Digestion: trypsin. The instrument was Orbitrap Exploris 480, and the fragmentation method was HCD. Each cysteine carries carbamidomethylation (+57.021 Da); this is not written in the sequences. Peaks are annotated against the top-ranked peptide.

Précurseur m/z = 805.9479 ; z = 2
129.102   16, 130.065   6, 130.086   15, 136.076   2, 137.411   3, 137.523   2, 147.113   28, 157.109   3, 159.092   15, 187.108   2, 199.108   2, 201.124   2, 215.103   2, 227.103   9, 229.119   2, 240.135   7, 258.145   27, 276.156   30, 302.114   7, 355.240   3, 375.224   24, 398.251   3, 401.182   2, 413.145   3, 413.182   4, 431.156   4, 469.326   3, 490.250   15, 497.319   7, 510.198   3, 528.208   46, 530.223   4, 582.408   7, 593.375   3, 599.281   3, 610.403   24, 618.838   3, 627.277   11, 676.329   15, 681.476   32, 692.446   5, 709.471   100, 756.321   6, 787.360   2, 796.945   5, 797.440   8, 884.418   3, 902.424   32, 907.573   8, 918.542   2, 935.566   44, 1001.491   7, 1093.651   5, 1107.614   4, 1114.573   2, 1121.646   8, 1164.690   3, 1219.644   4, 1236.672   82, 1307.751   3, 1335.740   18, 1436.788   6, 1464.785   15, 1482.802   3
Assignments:
147.113  y1
276.156  y2
375.224  y3
490.250  y4
676.329  y5
902.424  y7
1001.491  y8
1114.573  y9
398.251  b4
497.319  b5
610.403  b6
709.471  b7
355.240  b7^2
935.566  b9
1121.646  b10
1236.672  b11
618.838  b11^2
1335.740  b12
1464.785  b13
129.102  y1-H2O
130.086  y1-NH3
258.145  y2-H2O
787.360  y6-H2O
884.418  y7-H2O
1436.788  y13-H2O
593.375  b6-NH3
692.446  b7-NH3
918.542  b9-NH3
1219.644  b11-NH3
469.326  a5
582.408  a6
681.476  a7
907.573  a9
1093.651  a10
1307.751  a12
796.945  parent-H2O^2
797.440  parent-NH3^2
187.108  int(DV-CO)
199.108  int(PE-CO)
201.124  int(VE-CO)
215.103  int(DV)
227.103  int(PE)
229.119  int(VE)
302.114  int(WD)
401.182  int(WDV)
413.145  int(EWD-H2O)
413.182  int(PEW)
431.156  int(EWD)
528.208  int(PEWD)
530.223  int(EWDV)
627.277  int(PEWDV)
756.321  int(PEWDVE)
159.092  W immonium
What it could be:
- RGIAVIVPEWDVEK	high, 99%
Chemical formula: C74H119N19O21; Monoisotopic mass: 1609.8828 Da; Matched intensity: 95%; Cleavages seen: 9 of 13; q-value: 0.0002; Stretches of unproven order: R1-A4, P8-E9